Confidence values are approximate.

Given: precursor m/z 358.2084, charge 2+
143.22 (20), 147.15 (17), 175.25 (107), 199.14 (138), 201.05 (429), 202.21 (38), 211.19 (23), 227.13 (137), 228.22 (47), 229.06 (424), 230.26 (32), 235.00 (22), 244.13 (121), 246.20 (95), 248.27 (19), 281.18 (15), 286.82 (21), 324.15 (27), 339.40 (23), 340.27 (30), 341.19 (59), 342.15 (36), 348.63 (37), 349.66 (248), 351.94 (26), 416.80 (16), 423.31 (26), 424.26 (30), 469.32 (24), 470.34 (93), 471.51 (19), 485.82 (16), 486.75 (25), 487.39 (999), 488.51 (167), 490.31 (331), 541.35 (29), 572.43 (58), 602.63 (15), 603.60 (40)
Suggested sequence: (ac)-KGNAGVK - 60%
Assignments:
143.22 20 ?
147.15 17 y1
175.25 107 ?
199.14 138 ?
201.05 429 ?
202.21 38 ?
211.19 23 b2-NH3
227.13 137 ?
228.22 47 ?
229.06 424 ?
230.26 32 ?
235.00 22 ?
244.13 121 ?
246.20 95 y2
248.27 19 ?
281.18 15 ?
286.82 21 ?
324.15 27 b3-H2O
339.40 23 ?
340.27 30 ?
341.19 59 ?
342.15 36 ?
348.63 37 ?
349.66 248 ?
351.94 26 ?
416.80 16 ?
423.31 26 ?
424.26 30 ?
469.32 24 ?
470.34 93 b5
471.51 19 b5 13C
485.82 16 ?
486.75 25 ?
487.39 999 ?
488.51 167 ?
490.31 331 ?
541.35 29 a6
572.43 58 ?
602.63 15 ?
603.60 40 ?

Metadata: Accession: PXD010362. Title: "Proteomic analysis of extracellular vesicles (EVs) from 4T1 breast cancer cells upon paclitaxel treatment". Sample: Mus musculus. Recorded for this sample: strain: 4T1; material: extracellular vesicles; treatment: paclitaxel; time: 72 h; medium: EV-depleted medium with 5% FBS. For these measurements the instrument was LTQ Orbitrap Elite. MS2 resolution: low (0.5 m/z tolerance).